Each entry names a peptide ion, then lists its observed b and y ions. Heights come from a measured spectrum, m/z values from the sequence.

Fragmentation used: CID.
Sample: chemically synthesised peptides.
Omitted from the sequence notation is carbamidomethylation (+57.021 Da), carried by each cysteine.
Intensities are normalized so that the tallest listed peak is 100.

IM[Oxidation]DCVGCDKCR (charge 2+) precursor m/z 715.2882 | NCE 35
261.127 5 b2
335.150 11 y2
376.154 18 b3
398.165 1 y6^2
463.245 71 y3
527.715 68 y8^2
536.184 10 b4
548.217 3 b9^2
578.271 22 y4
585.228 72 y9^2
628.232 32 b10^2
635.253 17 b5
658.746 45 y10^2
738.302 17 y5
795.324 100 y6
852.305 2 b7
894.392 24 y7
967.332 30 b8
1054.423 35 y8
1095.427 9 b9
1169.450 48 y9
1255.457 9 b10

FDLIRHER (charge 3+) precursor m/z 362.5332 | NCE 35
175.119 4 y1
221.114 1 y3^2
263.103 15 b2
299.164 7 y4^2
304.162 2 y2
323.190 1 b5^2
355.706 12 y5^2
376.187 1 b3
391.719 1 b6^2
412.248 72 y6^2
441.220 2 y3
456.240 2 b7^2
469.762 100 y7^2
489.271 1 b4
597.322 1 y4
645.372 1 b5
710.406 1 y5
782.431 1 b6
823.490 1 y6

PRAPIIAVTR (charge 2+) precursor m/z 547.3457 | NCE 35
175.119 10 y1
254.161 32 b2
268.171 1 b5^2
276.167 5 y2
280.182 3 y5^2
324.713 9 b6^2
325.198 9 b3
360.232 7 b7^2
375.235 3 y3
385.250 4 y7^2
422.251 1 b4
446.272 10 y4
460.290 6 b9^2
498.819 16 y9^2
535.335 9 b5
559.356 10 y5
648.419 14 b6
672.440 4 y6
719.456 30 b7
769.493 67 y7
818.525 29 b8
840.530 100 y8
919.572 16 b9
996.631 1 y9

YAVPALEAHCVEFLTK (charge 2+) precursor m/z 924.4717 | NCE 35
334.176 4 b3
361.245 10 y3
431.229 1 b4
502.266 4 b5
508.313 36 y4
517.260 4 y8^2
556.763 1 b10^2
615.350 14 b6
617.300 6 y10^2
637.356 17 y5
673.842 25 y11^2
736.424 13 y6
744.353 17 b13^2
744.393 17 b7
815.430 13 b8
842.940 13 y15^2
896.455 41 y7
952.489 16 b9
1033.514 73 y8
1104.551 71 y9
1112.519 11 b10
1211.588 14 b11
1233.593 70 y10
1340.630 37 b12
1346.677 22 y11
1417.714 12 y12
1487.699 18 b13
1514.767 100 y13
1600.783 24 b14
1613.836 2 y14
1684.873 3 y15
1701.830 5 b15

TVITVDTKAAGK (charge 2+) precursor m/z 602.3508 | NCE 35
201.123 12 b2
204.134 4 y2
275.171 3 y3
288.179 1 y6^2
314.207 5 b3
346.208 4 y4
395.227 5 y8^2
415.255 7 b4
429.750 1 b8^2
445.751 11 y9^2
465.269 1 b9^2
474.303 4 y5
500.787 2 b10^2
502.293 100 y10^2
514.324 2 b5
529.298 6 b11^2
551.827 3 y11^2
575.351 16 y6
629.350 2 b6
690.378 24 y7
730.398 1 b7
789.446 23 y8
858.493 1 b8
890.494 41 y9
929.530 2 b9
1000.567 4 b10
1003.578 24 y10
1057.589 5 b11

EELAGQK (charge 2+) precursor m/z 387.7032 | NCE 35
147.113 37 y1
202.119 5 y4^2
258.661 11 y5^2
259.092 11 b2
275.171 16 y2
323.182 10 y6^2
332.193 100 y3
372.177 41 b3
403.230 48 y4
443.214 10 b4
500.235 13 b5
516.314 24 y5
628.294 20 b6
645.357 8 y6